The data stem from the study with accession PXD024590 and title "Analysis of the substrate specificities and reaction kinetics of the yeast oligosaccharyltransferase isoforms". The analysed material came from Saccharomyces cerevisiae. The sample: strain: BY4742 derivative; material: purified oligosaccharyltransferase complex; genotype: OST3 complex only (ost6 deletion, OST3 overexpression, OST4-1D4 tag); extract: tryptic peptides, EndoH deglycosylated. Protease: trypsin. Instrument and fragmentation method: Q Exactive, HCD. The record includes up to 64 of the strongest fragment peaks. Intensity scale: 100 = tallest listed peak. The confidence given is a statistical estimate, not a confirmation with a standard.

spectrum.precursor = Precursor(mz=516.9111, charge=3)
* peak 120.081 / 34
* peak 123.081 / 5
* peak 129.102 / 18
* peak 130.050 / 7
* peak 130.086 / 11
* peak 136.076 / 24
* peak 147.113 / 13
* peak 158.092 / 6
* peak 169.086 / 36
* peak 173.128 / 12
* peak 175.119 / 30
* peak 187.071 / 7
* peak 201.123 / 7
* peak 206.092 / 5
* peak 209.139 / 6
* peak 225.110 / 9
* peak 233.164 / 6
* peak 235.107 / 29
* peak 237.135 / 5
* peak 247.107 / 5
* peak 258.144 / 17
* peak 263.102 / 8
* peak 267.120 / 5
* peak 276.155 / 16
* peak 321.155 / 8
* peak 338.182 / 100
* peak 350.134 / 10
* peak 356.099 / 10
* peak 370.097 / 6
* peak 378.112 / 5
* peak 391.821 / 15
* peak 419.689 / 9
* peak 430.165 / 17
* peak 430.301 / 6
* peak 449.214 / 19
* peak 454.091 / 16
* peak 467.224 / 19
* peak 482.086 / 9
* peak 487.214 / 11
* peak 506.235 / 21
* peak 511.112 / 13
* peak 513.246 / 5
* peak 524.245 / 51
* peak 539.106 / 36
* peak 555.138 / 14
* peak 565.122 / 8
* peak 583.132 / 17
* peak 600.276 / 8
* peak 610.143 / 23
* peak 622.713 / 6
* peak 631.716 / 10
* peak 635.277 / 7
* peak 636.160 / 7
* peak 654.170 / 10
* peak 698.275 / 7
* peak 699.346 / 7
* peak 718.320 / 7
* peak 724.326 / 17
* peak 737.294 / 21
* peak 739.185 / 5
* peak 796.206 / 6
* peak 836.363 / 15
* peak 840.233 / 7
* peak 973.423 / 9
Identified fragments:
* 147.113 = y(1)
* 276.155 = y(2)
* 737.294 = y(7)
* 836.363 = y(8)
* 973.423 = y(9)
* 487.214 = y(9)++
* 718.320 = y(13)++
* 201.123 = b(2)
* 129.102 = y(1)-H2O
* 130.086 = y(1)-NH3
* 258.144 = y(2)-H2O
* 173.128 = a(2)
* 120.081 = imm(F)
Proposed peptides:
1. LSDFLHVS(+27.99)SGSDEK 30%
2. LSDFLHVSS(+27.99)GSDEK 30%
3. LSDFLHVSSGS(+27.99)DEK 30%
The site of the modification is ambiguous.
Protein match: Dolichyl-diphosphooligosaccharide--protein glycosyltransferase subunit 1 (OST1, P41543)
Organism: Saccharomyces cerevisiae
Neutral mass: 1547.711 Da